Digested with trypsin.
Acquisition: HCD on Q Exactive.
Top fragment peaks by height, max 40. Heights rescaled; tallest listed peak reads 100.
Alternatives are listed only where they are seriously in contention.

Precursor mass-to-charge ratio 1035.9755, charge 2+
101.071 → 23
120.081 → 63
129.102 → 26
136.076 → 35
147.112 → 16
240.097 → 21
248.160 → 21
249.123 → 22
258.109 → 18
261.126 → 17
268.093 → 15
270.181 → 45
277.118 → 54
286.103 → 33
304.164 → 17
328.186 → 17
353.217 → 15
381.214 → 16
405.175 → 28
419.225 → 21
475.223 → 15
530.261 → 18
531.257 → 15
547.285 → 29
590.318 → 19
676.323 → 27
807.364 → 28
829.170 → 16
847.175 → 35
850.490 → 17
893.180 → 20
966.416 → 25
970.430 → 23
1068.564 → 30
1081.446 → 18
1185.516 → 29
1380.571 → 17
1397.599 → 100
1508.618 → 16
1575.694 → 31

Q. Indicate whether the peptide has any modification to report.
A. Modifications to report: none.

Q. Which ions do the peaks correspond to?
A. 101.071 Imm-Q; 120.081 Imm-F; 129.102 y1-H2O; 136.076 Imm-Y; 147.112 y1; 240.097 internal-EQ-H2O; 248.160 y2; 249.123 internal-FE-CO; 258.109 internal-EQ; 270.181 b3; 277.118 internal-FE; 304.164 internal-GVF; 405.175 internal-FEQ; 419.225 y4; 530.261 y5-NH3; 547.285 y5; 676.323 y6; 807.364 y7; 970.430 y8; 1185.516 y11; 1380.571 y13-NH3; 1397.599 y13; 1508.618 y14-NH3

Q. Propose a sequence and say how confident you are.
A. LGVFEQPDGSAYMEQGNTK, 99%

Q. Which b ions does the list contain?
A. b3.

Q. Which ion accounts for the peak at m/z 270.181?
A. The peak at m/z 270.181 comes from b3, that is, the first 3 residues (LGV), charge 1+.

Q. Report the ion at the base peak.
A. m/z 1397.599 is labelled y13, which refers to the last 13 residues (PDGSAYMEQGNTK), charge 1+.

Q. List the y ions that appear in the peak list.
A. y1, y2, y4, y5, y6, y7, y8, y11 and y13.